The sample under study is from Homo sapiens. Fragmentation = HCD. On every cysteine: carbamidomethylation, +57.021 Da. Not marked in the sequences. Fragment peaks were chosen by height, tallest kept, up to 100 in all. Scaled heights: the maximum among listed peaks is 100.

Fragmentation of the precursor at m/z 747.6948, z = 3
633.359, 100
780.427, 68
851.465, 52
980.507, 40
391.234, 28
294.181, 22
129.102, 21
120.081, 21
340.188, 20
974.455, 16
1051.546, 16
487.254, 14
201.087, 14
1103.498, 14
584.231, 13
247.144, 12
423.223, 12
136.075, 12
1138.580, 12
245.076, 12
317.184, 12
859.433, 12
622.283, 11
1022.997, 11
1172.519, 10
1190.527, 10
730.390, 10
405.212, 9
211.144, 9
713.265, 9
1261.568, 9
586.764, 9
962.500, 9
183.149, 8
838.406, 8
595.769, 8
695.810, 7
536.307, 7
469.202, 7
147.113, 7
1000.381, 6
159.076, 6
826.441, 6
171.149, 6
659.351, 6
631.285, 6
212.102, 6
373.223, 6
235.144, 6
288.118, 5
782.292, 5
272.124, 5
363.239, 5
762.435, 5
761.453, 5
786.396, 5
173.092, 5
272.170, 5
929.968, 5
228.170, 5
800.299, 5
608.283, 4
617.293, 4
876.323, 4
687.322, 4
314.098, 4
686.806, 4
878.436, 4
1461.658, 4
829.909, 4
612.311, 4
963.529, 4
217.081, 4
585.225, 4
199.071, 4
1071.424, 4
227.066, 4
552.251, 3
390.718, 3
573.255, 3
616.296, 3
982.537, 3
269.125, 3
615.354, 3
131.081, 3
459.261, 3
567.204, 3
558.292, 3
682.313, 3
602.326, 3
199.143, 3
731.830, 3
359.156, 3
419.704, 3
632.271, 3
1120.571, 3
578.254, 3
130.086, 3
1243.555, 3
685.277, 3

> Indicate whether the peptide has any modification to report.
No, nothing to report.

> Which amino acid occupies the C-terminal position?
The residue is lysine (K).

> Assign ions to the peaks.
| m/z | ion |
|---|---|
| 147.113 | y1 +K |
| 294.181 | y2 +F |
| 423.223 | y3 +E |
| 536.307 | y4 +L |
| 633.359 | y5 +P |
| 317.184 | y5^2 |
| 780.427 | y6 +F |
| 390.718 | y6^2 |
| 851.465 | y7 +A |
| 980.507 | y8 +E |
| 1051.546 | y9 +A |
| 1138.580 | y10 +S |
| 228.170 | b2 +KV |
| 391.234 | b3 +Y |
| 602.326 | b5 +PN |
| 659.351 | b6 +G |
| 730.390 | b7 +A |
| 859.433 | b8 +E |
| 974.455 | b9 +D |
| 1103.498 | b10 +E |
| 552.251 | b10^2 |
| 1190.527 | b11 +S |
| 595.769 | b11^2 |
| 1261.568 | b12 +A |
| 631.285 | b12^2 |
| 695.810 | b13^2 +E |
| 1461.658 | b14 +A |
| 129.102 | y1-H2O |
| 130.086 | y1-NH3 |
| 405.212 | y3-H2O |
| 615.354 | y5-H2O |
| 962.500 | y8-H2O |
| 1120.571 | y10-H2O |
| 211.144 | b2-NH3 |
| 373.223 | b3-H2O |
| 1172.519 | b11-H2O |
| 586.764 | b11-H2O^2 |
| 1243.555 | b12-H2O |
| 622.283 | b12-H2O^2 |
| 686.806 | b13-H2O^2 |
| 363.239 | a3 |
| 131.081 | int. SA-CO |
| 159.076 | int. SA |
| 173.092 | int. AE-CO |
| 199.071 | int. ES-H2O |
| 201.087 | int. AE |
| 212.102 | int. PN |
| 217.081 | int. ES |
| 227.066 | int. ED-H2O |
| 245.076 | int. ED |
| 269.125 | int. PNG |
| 272.124 | int. AEA |
| 288.118 | int. ESA |
| 340.188 | int. PLE |
| 359.156 | int. SAEA |
| 469.202 | int. PNGAE |
| 487.254 | int. FPLE |
| 584.231 | int. PNGAED |
| 120.081 | immonium F |
| 136.075 | immonium Y |

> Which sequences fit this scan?
KVYPNGAEDESAEAFPLEFK [99%]

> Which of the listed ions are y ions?
y1, y2, y3, y4, y5, y6, y7, y8, y9 and y10.

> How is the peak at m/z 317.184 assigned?
The peak at m/z 317.184 is y5^2: the last 5 residues (PLEFK), charge 2+.

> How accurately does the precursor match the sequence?
Error in ppm: -0.5 (calculated m/z 747.6952).

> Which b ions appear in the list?
b2, b3, b5, b6, b7, b8, b9, b10, b11, b12, b13 and b14.